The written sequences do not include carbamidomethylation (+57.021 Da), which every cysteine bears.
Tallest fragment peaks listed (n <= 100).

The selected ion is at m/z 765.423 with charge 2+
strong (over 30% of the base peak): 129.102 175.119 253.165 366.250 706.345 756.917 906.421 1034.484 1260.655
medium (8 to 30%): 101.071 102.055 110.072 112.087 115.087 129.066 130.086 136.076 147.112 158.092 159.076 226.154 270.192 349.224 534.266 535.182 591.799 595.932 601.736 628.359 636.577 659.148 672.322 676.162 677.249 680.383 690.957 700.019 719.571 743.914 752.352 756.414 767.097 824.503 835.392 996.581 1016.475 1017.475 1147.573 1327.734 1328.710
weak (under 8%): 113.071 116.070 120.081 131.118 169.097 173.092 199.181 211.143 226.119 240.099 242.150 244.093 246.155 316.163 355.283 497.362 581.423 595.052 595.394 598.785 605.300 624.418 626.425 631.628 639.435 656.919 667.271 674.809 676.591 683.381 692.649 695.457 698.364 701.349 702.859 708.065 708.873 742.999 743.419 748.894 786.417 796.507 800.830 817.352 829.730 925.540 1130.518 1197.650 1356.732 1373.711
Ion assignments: {"Q immonium": 101.071, "E immonium": 102.055, "R-NH3 immonium": 112.087, "y1-NH3+": 158.092, "int AS": 159.076, "int TA": 173.092, "y1+": 175.119, "int LQ": 242.150, "y2+": 246.155, "b2-NH3+": 253.165, "b2+": 270.192, "y3-NH3+": 316.163, "a3+": 355.283, "b3-NH3+": 366.250, "y5+": 534.266, "y6+": 605.300, "b5+": 624.418, "b6+": 695.457, "y7+": 706.345, "y13++": 708.873, "prec-H2O++": 756.414, "prec-NH3++": 756.917, "a7+": 796.507, "b7+": 824.503, "y8+": 835.392, "y9+": 906.421, "b8+": 925.540, "b9+": 996.581, "y10-H2O+": 1016.475, "y10-NH3+": 1017.475, "y10+": 1034.484, "y11+": 1147.573, "b11+": 1197.650, "y12+": 1260.655}
Suggested sequence: LRLLQAETASNSAR
Assignment confidence: confident
Theoretical neutral mass: 1528.8322 Da
Explained intensity: 51%
Protein match: Nuclear mitotic apparatus protein 1 (NUMA1, Q14980)
Protein positions: 1269-1282
Precursor neutral mass: 1528.831 Da

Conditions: The sample derives from Homo sapiens. Recorded for this sample: material: peripheral blood mononuclear cells; treatment: untreated control; extract: nuclear proteins; method: Q Exactive LC-MS/MS. Peptides were produced with trypsin as the protease. Fragment ions were generated by HCD.